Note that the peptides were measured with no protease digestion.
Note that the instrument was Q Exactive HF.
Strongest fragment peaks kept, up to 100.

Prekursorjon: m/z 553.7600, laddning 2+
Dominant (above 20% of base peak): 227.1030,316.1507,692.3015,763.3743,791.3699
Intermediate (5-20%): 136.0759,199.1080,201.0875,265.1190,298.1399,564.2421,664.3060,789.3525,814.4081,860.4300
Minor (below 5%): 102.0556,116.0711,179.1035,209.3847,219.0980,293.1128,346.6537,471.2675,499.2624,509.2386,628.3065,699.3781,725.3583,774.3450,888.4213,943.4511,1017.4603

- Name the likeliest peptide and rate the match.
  {"YEDRQVPEA": 0.99}

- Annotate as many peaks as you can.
  791.3699 b6, 763.3743 a6, 316.1507 y3, 227.1030 internal-PE, 692.3015 b5, 199.1080 internal-PE-28, 136.0759 Imm-Y, 814.4081 y7, 298.1399 y3-18, 265.1190 a2, 860.4300 a7, 201.0875 y2-18, 664.3060 a5, 564.2421 b4, 943.4511 y8, 219.0980 y2, 346.6537 b5^2+, 499.2624 internal-DRQV, 1017.4603 b8, 293.1128 b2, 888.4213 b7, 774.3450 b6-17, 102.0556 Imm-E, 699.3781 y6, 509.2386 b8^2+

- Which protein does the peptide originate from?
  Septin-1 (SEPTIN1, Q8WYJ6), residues 56 to 64.

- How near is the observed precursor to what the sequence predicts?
  Error in ppm: +1.3 (calculated m/z 553.7593).